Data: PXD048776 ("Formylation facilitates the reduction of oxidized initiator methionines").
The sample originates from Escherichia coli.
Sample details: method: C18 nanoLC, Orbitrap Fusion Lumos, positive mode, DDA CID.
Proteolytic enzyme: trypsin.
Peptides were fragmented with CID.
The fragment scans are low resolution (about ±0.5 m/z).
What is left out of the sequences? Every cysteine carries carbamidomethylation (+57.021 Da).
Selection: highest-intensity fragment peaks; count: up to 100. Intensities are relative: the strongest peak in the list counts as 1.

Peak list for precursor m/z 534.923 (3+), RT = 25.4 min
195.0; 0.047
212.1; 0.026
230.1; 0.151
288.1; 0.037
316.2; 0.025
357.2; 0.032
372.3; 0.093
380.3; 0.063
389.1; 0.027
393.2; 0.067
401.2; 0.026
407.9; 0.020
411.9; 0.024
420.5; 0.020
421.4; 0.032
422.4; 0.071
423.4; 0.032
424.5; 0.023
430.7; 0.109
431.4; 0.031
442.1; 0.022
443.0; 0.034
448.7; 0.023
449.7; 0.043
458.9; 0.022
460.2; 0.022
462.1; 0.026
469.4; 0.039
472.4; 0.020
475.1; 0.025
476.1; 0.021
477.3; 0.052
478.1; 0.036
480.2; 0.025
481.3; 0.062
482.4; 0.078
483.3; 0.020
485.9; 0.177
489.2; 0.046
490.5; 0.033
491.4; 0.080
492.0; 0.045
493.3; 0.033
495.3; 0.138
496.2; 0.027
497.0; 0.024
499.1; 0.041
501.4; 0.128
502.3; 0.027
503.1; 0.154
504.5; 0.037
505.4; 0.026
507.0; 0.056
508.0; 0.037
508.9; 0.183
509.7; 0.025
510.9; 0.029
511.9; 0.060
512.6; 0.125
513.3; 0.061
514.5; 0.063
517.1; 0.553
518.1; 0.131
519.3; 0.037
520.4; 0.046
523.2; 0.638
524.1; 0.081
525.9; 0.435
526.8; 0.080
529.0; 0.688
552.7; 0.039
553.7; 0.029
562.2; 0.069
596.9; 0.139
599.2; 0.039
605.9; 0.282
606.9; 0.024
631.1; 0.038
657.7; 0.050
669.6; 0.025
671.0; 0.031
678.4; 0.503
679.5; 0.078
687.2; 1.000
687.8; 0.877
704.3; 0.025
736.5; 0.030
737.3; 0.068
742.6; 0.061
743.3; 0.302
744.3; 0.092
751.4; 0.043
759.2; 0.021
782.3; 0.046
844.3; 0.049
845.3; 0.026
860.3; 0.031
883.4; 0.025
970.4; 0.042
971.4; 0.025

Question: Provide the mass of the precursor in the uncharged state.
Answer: Subtract 1.00728 from the m/z and multiply the result by 3: 1601.747 Da.

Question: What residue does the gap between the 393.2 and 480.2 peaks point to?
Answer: The gap is 87.0, which matches serine (S), residue mass 87.0.

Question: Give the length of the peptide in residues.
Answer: A total of 14 residues.

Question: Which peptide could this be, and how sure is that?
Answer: TQM[Dioxidation]SAAHTPEQITR [fairly high]

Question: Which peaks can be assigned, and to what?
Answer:
687.2	y12^2+
529.0	precursor-H2O^3+
517.1	y4
678.4	y12-H2O^2+
743.3	y6
605.9	y11^2+
230.1	b2
596.9	y11-H2O^2+
495.3	y13-H2O^3+
518.1	y4 isotope
501.4	y13^3+
430.7	b8^2+
744.3	y6 isotope
491.4	y8^2+
393.2	b3
844.3	y7
860.3	b8
389.1	y3
845.3	y7 isotope
480.2	b4
759.2	b7